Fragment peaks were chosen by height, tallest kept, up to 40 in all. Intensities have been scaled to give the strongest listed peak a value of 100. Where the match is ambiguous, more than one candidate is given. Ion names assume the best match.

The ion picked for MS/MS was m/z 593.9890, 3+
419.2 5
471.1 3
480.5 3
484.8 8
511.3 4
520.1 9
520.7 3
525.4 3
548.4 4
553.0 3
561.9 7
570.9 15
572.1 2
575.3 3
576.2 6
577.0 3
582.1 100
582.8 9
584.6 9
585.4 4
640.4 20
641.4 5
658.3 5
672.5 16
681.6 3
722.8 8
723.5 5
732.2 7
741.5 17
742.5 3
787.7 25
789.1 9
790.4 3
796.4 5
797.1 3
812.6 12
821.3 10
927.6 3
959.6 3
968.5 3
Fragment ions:
640.4  y6
741.5  y7 +T
812.6  y8 +A
959.6  y9 +F
480.5  y9++
681.6  y13++
796.4  y15++ +ET
419.2  b4
658.3  b7 +PAA
821.3  b8 +Y
968.5  b9 +F
484.8  b9++
520.1  b10++ +A
570.9  b11++ +T
789.1  b15++
525.4  y5-H2O
672.5  y13-H2O++
787.7  y15-H2O++
641.4  y6 isotope
742.5  y7 isotope
Candidate peptides:
* STETPAAYFATPLLLGK (firm)
Mods: none
Molecular formula: C83H130N18O25
Calculated monoisotopic mass: 1778.9455 Da
Error: -0.2 ppm
Bond coverage: 8 of 16
Precursor neutral mass: 1778.945 Da

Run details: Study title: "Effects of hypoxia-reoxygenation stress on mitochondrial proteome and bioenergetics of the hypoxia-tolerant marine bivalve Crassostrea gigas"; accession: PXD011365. The sample was sourced from Magallana gigas. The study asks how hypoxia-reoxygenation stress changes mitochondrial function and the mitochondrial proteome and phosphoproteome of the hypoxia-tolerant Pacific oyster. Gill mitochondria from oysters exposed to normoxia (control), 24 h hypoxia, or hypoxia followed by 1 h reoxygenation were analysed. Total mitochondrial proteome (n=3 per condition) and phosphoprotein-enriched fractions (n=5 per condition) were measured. The sample: material: gill mitochondria; extract: phosphoprotein-enriched mitochondrial proteins. Peptides were generated by digestion with trypsin. Low-resolution MS/MS; allow 0.5 m/z on fragment masses.